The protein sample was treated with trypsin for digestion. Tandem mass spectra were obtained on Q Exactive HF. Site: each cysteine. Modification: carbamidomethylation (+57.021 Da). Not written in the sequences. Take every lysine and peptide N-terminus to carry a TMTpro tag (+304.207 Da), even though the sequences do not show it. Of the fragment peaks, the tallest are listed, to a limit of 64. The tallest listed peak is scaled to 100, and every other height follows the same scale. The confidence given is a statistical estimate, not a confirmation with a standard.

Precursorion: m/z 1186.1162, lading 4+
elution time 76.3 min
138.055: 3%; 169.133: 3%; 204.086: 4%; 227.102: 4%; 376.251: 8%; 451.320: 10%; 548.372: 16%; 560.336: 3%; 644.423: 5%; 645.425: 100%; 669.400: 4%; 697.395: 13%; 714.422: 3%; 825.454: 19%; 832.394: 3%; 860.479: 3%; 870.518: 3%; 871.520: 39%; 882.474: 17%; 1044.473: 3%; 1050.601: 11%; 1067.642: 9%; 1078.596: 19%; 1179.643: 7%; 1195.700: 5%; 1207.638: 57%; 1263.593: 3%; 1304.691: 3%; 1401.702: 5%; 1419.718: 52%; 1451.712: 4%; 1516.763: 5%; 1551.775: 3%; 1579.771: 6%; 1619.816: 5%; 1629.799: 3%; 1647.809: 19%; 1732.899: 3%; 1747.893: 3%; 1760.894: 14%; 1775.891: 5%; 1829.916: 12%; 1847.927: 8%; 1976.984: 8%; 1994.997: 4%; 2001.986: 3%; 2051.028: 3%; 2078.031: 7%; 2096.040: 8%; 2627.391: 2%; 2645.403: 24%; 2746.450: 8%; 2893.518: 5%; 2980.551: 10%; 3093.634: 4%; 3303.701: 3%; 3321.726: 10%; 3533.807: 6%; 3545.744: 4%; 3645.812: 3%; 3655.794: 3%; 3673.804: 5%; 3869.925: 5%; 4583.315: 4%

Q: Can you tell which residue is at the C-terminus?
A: Lysine (K)

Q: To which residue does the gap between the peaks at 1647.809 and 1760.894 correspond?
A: The gap amounts to 113.085; the matching residue is leucine or isoleucine (L/I) at residue mass 113.084.

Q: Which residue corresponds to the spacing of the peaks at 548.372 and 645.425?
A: The interval measures 97.053 and matches proline (P), residue mass 97.053.

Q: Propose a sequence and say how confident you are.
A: APSHQGPVEPDPMLSFTPVTLQSRPEPSSGDGAPVPEPPK (0.99)

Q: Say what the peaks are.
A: y1 +K = 451.320 | y2 +P = 548.372 | y3 +P = 645.425 | y5 +PE = 871.520 | y7 +PV = 1067.642 | y9 +GA = 1195.700 | b1 +A = 376.251 | b3 +PS = 560.336 | b4 +H = 697.395 | b5 +Q = 825.454 | b6 +G = 882.474 | b8 +PV = 1078.596 | b9 +E = 1207.638 | b10 +P = 1304.691 | b11 +D = 1419.718 | b12 +P = 1516.763 | b13 +M = 1647.809 | b14 +L = 1760.894 | b15 +S = 1847.927 | b16 +F = 1994.997 | b17 +T = 2096.040 | y32-H2O = 3645.812 | b11-H2O = 1401.702 | b13-H2O = 1629.799 | b15-H2O = 1829.916 | b16-H2O = 1976.984 | b17-H2O = 2078.031 | a4 = 669.400 | a8 = 1050.601 | a9 = 1179.643 | a13 = 1619.816 | a14 = 1732.899 | int(EP) = 227.102

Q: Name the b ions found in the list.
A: b1, b3, b4, b5, b6, b8, b9, b10, b11, b12, b13, b14, b15, b16 and b17.